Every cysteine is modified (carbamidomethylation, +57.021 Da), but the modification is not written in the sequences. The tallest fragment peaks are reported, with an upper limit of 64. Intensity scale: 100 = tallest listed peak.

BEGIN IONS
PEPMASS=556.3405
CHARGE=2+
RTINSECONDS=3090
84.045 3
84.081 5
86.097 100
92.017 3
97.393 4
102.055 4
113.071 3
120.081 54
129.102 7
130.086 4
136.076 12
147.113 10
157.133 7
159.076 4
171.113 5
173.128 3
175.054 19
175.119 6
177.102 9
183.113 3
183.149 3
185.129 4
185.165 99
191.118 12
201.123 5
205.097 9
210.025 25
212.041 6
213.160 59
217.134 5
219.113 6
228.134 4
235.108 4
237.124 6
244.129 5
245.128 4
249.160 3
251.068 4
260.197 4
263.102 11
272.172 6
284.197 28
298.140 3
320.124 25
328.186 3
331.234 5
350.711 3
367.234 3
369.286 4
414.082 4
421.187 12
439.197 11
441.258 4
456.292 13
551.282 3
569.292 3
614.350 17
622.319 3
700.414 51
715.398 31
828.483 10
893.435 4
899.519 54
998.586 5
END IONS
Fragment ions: [(147.113, "y1"), (260.197, "y2"), (331.234, "y3"), (614.350, "y6"), (715.398, "y7"), (828.483, "y8"), (899.519, "y9"), (998.586, "y10"), (213.160, "b2"), (284.197, "b3"), (129.102, "y1-H2O"), (130.086, "y1-NH3"), (441.258, "y9-H2O(2+)"), (185.165, "a2"), (157.133, "int. AL-CO"), (159.076, "int. TG"), (171.113, "int. VA"), (185.129, "int. AL"), (298.140, "int. PEA"), (84.045, "imm E-H2O"), (84.081, "imm K-NH3"), (86.097, "imm L/I"), (102.055, "imm E")]
Candidates, best first:
#1 IVALTGPEALK	0.99
Mods: none
Chemical formula: C51H90N12O15
Theoretical neutral mass: 1110.6649 Da
Intensity explained: 56%
Protein's organism: Porites lobata
Stretches of unproven order: G6-E8

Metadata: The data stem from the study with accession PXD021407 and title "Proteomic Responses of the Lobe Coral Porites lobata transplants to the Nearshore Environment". Organism(s): Porites lobata. Sample details: material: coral fragment; extract: host S9 post-mitochondrial protein fraction, tryptic digest. The sample was digested using trypsin. These are HCD spectra acquired on Q Exactive.